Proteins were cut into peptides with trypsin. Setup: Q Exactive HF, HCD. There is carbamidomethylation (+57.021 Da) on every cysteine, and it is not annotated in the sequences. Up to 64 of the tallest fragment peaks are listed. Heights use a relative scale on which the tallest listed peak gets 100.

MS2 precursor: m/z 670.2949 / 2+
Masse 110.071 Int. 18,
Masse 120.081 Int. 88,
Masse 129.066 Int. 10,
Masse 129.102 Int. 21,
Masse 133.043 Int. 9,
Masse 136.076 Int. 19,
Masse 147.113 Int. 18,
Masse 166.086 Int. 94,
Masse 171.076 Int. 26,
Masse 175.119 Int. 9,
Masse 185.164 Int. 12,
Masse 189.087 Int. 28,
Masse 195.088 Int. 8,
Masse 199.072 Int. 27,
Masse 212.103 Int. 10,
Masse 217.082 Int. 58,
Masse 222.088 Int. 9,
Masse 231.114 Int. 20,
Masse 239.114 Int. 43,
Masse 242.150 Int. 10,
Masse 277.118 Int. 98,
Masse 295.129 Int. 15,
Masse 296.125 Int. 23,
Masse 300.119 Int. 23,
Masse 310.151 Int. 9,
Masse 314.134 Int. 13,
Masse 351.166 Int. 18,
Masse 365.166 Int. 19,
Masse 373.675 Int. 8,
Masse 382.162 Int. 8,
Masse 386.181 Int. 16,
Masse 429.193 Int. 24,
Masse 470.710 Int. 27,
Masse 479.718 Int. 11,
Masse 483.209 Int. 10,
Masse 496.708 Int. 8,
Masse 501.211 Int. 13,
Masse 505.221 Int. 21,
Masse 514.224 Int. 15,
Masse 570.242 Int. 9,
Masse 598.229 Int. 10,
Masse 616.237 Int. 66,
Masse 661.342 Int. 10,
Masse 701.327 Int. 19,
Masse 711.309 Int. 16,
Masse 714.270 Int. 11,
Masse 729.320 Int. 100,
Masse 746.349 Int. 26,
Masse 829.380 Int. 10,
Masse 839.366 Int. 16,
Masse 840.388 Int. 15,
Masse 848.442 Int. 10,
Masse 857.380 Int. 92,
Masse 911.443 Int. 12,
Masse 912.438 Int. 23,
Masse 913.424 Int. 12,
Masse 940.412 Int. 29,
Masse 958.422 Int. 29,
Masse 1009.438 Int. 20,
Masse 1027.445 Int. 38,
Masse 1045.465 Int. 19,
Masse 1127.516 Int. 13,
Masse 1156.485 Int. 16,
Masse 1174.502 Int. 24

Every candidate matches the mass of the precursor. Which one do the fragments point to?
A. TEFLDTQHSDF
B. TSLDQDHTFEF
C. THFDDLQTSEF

Option C. b and y ions matched in the spectrum: 2 for A, 5 for B and 16 for C.

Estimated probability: 99%
Labelled peaks:
  110.071 immonium H
  120.081 immonium F
  166.086 y1
  171.076 internal TS-H2O
  189.087 internal TS
  199.072 internal SE-H2O
  217.082 internal SE
  239.114 b2
  242.150 internal LQ
  277.118 y2-H2O
  295.129 y2
  365.166 b6^2
  382.162 y3
  386.181 b3
  429.193 b7^2
  470.710 b8-H2O^2
  479.718 b8^2
  483.209 y4
  501.211 b4
  514.224 b9-H2O^2
  598.229 b5-H2O
  616.237 b5
  701.327 a6
  711.309 b6-H2O
  729.320 b6
  829.380 a7
  857.380 b7
  940.412 b8-H2O
  958.422 b8
  1027.445 b9-H2O
  1045.465 b9
  1156.485 b10-H2O
  1174.502 b10